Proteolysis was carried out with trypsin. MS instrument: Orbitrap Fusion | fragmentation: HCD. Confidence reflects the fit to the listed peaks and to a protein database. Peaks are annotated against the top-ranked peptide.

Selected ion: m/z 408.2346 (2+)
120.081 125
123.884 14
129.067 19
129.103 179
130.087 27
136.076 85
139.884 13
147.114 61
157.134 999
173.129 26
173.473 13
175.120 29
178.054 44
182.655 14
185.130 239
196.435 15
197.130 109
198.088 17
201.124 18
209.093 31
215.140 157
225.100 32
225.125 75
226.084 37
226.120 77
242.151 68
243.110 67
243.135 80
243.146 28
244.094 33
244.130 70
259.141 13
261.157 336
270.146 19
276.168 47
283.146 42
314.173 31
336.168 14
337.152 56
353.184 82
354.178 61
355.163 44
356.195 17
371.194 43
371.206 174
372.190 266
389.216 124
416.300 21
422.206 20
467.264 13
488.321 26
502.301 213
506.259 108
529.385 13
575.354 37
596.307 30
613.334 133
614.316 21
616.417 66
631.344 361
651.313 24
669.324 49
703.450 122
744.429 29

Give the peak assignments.
y1+ +K 147.11, y2+ +N 261.16, y3+ +Q 389.22, y4+ +I 502.30, y5+ +E 631.34, y6+ +L 744.43, b2+ +AL 185.13, b3+ +E 314.17, y1-H2O+ 129.10, y1-NH3+ 130.09, y2-H2O+ 243.15, y2-NH3+ 244.13, y3-H2O+ 371.21, y3-NH3+ 372.19, y5-H2O+ 613.33, y5-NH3+ 614.32, a2+ 157.13, int(LE-CO) 215.14, int(LE-H2O) 225.13, int(IQ) 242.15, int(QN) 243.11, int(LE) 243.14, int(EIQ-H2O) 353.18, int(IQN) 356.20, int(EIQ) 371.19

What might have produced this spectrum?
ALEIQNK (prob. 99%)

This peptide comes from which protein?
Sulfatase-modifying factor enzyme-like domain-containing protein (KSMBR1_3787, A0A2C9CKT8, Kuenenia stuttgartiensis), residues 232 to 238; it is shared, with other genes numbering 2.

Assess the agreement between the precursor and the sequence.
Expected m/z 408.2347; deviation -0.3 ppm.